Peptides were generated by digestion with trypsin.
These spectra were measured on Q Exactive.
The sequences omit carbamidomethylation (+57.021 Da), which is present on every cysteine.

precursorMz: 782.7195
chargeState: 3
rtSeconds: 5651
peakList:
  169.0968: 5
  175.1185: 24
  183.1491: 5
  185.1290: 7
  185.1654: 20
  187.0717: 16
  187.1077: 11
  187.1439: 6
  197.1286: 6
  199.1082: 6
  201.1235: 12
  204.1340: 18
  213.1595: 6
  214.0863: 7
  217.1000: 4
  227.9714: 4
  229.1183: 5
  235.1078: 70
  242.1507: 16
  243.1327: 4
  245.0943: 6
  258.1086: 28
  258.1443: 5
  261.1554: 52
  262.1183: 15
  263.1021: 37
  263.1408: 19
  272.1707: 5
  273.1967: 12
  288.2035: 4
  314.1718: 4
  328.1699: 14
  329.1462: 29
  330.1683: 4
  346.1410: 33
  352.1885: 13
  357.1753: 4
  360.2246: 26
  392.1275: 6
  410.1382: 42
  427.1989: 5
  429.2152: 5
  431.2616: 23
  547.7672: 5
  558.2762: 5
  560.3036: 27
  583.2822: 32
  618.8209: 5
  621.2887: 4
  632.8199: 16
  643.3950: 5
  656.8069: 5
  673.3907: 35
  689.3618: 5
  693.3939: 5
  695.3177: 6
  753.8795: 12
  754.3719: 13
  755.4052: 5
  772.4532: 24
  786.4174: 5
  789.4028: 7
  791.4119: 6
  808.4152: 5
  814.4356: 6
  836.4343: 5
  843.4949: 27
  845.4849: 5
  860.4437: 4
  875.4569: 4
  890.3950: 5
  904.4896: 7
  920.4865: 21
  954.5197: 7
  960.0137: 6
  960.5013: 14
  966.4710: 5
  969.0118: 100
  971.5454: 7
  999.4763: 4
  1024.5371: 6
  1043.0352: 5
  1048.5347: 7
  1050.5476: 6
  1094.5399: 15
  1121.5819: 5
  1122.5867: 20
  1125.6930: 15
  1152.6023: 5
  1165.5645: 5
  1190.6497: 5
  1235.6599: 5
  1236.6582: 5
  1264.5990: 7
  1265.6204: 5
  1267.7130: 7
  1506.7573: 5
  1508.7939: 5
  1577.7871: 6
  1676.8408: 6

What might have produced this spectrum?
  DFM(+15.99)PPAYHEGTLQAVIEAVGGK - 99%

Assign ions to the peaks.
969.0118 y19^2; 235.1078 a2; 261.1554 y3; 410.1382 b3; 263.1021 b2; 673.3907 y7; 346.1410 b3-CH4SO; 843.4949 y9; 560.3036 y6; 360.2246 y4; 772.4532 y8; 431.2616 y5; 920.4865 y18^2; 185.1654 internal VI-CO; 204.1340 y2; 187.0717 internal EG; 242.1507 internal LQ; 960.5013 y19-NH3^2; 187.1077 y2-NH3; 971.5454 y10; 954.5197 y10-NH3; 392.1275 b3-H2O; 245.0943 b2-H2O; 695.3177 internal PPAYHE; 960.0137 y19-H2O^2; 213.1595 internal VI; 169.0968 internal PA; 429.2152 internal PPAY; 836.4343 y16^2; 1508.7939 y15; 243.1327 internal IE; 314.1718 internal IEA; 357.1753 internal EAVG

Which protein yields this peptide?
TIGR02265 family protein (MXAN_7352, Q1CVW3), residues 156 to 177.

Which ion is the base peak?
m/z 969.0118 is identified as y19^2, representing the last 19 residues (PPAYHEGTLQAVIEAVGGK), charge 2+.

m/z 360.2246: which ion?
At m/z 360.2246 the ion is y4, which denotes the last 4 residues (VGGK), charge 1+.